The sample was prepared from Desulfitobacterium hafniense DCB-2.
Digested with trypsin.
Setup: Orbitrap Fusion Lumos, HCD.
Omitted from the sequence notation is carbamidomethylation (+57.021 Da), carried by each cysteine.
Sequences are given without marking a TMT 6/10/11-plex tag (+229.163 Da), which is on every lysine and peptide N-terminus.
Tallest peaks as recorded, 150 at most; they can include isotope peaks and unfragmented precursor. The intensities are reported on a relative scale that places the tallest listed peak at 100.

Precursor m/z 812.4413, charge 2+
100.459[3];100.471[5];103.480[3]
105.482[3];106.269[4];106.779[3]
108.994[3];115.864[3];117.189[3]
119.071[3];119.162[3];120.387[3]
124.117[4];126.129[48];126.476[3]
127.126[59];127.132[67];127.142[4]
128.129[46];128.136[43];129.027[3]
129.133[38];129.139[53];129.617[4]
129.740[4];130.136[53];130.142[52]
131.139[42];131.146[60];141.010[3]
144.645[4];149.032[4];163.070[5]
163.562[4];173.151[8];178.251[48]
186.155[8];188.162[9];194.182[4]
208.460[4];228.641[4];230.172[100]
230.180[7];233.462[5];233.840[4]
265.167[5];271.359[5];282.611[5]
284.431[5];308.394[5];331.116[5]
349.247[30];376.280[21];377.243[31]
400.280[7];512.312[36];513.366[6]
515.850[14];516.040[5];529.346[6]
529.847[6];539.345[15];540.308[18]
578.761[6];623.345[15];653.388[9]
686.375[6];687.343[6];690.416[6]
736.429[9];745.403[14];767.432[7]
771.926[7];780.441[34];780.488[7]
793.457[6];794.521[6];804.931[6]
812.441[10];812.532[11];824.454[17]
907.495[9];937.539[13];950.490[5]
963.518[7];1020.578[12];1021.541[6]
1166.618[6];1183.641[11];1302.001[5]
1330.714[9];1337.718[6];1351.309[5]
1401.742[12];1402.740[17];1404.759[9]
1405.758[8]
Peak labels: reporter (126.129); reporter (127.126); reporter (127.132); reporter (128.129); reporter (128.136); reporter (129.133); reporter (129.139); reporter (130.136); reporter (130.142); reporter (131.139); reporter (131.146); tag ion (230.172); a1 (349.247); y1 (376.280); b1 (377.243); a2 (512.312); y2 (539.345); b2 (540.308); b3-CH4SO (623.345); y3 (653.388); b3 (687.343); b4-CH4SO (736.429); y4 (767.432); prec-CH4SO++ (780.441); b5-CH4SO (793.457); prec++ (812.441); y5 (824.454); b6-CH4SO (907.495); y6 (937.539); y7-CH4SO (1020.578); b7-CH4SO (1021.541); y8-CH4SO (1183.641)
ID: FYM(ox)LGNNYK
How sure: 0.99
PTMs: oxidation on M3
Molecular formula: C70[13C]8H116N14[15N]2O19S
Error: +9.1 ppm
Stretches of unproven order: none